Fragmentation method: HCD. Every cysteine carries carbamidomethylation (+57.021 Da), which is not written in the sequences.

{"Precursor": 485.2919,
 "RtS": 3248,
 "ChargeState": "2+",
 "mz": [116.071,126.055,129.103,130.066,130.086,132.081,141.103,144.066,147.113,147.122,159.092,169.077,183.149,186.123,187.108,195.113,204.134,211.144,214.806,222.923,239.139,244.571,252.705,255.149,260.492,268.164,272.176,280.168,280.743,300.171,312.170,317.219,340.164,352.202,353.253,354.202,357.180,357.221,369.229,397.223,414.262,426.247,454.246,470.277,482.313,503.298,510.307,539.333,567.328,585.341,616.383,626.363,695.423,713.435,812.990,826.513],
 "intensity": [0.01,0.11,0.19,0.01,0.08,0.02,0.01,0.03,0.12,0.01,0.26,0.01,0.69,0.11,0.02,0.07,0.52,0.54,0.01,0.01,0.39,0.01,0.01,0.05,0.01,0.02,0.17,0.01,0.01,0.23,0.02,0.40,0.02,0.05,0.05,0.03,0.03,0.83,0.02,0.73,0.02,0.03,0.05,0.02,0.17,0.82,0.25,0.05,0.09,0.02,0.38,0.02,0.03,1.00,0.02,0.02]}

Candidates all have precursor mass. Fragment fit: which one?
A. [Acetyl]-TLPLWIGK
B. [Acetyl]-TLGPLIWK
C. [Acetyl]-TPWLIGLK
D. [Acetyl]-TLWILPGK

Choice A, [Acetyl]-TLPLWIGK.

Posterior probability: 99%
Identified fragments: 147.113 [y1], 204.134 [y2], 317.219 [y3], 503.298 [y4], 616.383 [y5], 713.435 [y6], 357.221 [y6^2+], 826.513 [y7], 144.066 [b1], 354.202 [b3], 129.103 [y1-18], 130.086 [y1-17], 186.123 [y2-18], 187.108 [y2-17], 239.139 [b2-18], 116.071 [a1], 183.149 [LP-28 internal], 211.144 [LP internal], 272.176 [LW-28 internal], 300.171 [LW internal], 397.223 [PLW internal], 470.277 [LWIG internal], 510.307 [LPLW internal], 567.328 [PLWIG internal], 159.092 [Imm-W]